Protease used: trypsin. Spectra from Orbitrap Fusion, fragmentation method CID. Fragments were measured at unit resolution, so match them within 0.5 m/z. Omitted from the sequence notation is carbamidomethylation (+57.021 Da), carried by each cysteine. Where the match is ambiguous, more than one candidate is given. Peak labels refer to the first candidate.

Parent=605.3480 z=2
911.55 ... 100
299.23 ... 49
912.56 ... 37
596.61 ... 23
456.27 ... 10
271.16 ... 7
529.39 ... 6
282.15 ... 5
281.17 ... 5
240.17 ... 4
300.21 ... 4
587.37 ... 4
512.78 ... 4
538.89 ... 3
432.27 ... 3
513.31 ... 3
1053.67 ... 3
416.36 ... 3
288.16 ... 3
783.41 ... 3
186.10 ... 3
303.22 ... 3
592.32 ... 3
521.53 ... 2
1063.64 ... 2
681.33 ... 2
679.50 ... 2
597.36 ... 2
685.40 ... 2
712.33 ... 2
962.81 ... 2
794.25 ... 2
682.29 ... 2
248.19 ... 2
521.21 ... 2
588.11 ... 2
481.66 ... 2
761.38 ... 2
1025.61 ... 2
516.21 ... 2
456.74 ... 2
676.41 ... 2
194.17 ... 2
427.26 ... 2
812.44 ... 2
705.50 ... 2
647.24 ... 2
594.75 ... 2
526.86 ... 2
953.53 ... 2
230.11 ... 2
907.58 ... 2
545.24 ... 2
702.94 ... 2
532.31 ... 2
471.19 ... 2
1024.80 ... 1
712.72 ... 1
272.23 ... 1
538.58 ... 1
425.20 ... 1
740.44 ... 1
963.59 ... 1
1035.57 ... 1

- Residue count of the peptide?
  Length: 11 residues.

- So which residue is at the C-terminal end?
  Arginine [R].

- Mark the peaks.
  b2+ 186.10
a3+ 271.16
b3-H2O+ 281.17
b3-NH3+ 282.15
b3+ 299.23
y2+ 303.22
y3+ 416.36
y8++ 456.27
y9++ 512.78
y4+ 529.39
prec-H2O++ 596.61
b7+ 681.33
y6+ 685.40
y8+ 911.55
y8+ iso1 912.56

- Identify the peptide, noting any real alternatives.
  NALPEGVLIQR
Certainty: confident
Next best: none in contention

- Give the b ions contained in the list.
  b2, b3 and b7.

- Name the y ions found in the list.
  y2, y3, y4, y6, y8 and y9.

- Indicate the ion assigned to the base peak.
  Peak at m/z 911.55, assigned y8+: the last 8 residues (PEGVLIQR), charge 1+.

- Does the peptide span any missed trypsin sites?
  It has none.